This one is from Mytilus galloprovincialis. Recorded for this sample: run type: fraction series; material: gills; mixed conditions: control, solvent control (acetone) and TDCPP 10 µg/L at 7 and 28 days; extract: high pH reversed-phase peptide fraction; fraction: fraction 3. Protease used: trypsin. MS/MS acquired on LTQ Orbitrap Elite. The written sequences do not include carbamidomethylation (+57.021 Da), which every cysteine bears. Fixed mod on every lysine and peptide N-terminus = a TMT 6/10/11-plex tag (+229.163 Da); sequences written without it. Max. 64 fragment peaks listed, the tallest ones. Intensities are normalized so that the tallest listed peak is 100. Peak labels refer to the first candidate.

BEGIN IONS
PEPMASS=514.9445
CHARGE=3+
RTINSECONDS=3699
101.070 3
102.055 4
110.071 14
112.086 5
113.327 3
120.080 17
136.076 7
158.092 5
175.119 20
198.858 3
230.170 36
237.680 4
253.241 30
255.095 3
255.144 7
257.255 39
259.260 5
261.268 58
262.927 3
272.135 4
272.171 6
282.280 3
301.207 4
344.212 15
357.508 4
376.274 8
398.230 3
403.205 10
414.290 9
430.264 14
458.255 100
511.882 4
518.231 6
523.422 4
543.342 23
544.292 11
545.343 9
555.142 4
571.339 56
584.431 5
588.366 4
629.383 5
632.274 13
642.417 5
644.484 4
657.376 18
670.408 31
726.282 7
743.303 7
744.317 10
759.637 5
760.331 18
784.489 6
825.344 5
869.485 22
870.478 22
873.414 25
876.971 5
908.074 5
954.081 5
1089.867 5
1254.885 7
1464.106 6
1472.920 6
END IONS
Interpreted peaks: b2 458.255; b3 571.339; cleaved tag 230.170; b4 670.408; y7 873.414; a3 543.342; y1 175.119; y6 760.331; b1 344.212; a2 430.264; y5 632.274; y3 403.205; y6-NH3 743.303; y4 518.231; a4 642.417; y1-NH3 158.092; Imm-R-NH3 112.086; y2-NH3 272.135; Imm-Q 101.070
Rank 1: NNIVIQNDNNR
Probability correct: 99%
Mods: only the fixed ones
Chemical formula: C60[13C]4H108N21[15N]O22
Calculated monoisotopic mass: 1541.8113 Da
Precursor error: +0.2 ppm
Matched intensity: 49%
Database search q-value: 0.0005
Neutral mass: 1541.812 Da